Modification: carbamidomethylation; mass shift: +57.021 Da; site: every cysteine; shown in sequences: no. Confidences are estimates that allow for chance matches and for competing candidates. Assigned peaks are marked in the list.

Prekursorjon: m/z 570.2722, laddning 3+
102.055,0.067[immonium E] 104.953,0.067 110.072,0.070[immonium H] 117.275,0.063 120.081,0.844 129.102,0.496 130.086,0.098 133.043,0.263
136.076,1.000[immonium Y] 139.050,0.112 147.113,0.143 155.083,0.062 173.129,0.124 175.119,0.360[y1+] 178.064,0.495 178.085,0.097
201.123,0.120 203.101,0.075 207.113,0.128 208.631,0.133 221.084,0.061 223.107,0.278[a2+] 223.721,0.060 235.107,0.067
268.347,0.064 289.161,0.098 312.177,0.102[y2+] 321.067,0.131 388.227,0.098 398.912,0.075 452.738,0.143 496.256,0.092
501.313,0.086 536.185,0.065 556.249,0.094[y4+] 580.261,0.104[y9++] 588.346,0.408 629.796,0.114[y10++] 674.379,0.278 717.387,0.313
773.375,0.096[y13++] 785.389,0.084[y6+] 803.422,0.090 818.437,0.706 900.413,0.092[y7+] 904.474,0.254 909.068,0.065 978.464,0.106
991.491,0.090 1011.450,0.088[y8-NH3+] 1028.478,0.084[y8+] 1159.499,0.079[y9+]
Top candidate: YSSIVMQDTKDEHR
P(correct): 99%
Other possibilities: -
PTMs: none
Chemical formula: C71H113N21O26S
Monoisotopic mass: 1707.7886 Da
Bonds covered: 9 of 13
Source protein: Armadillo-like helical domain-containing protein 3 (ARMH3, Q5T2E6)
Location: 374-387
Protein's organism: Homo sapiens
Neutral mass: 1707.795 Da
Order not shown by the fragments: S2-I4, T9-K10, D11-E12
Probably mixed in: CCTESLVNR, 2+, precursor 569.75. Ions: y2+ 289.161, b2+ 321.067, y3+ 388.227, y4+ 501.313, y5+ 588.346, y6+ 717.387, y7+ 818.437, y8+ 978.464

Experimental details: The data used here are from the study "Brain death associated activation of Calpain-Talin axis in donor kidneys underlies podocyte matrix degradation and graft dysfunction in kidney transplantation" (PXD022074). Origin (species): Homo sapiens. Sample details: run type: fraction series; material: kidney cortex biopsy, pooled; fraction: gel slice 11. Enzyme: trypsin. Acquired on Q Exactive HF.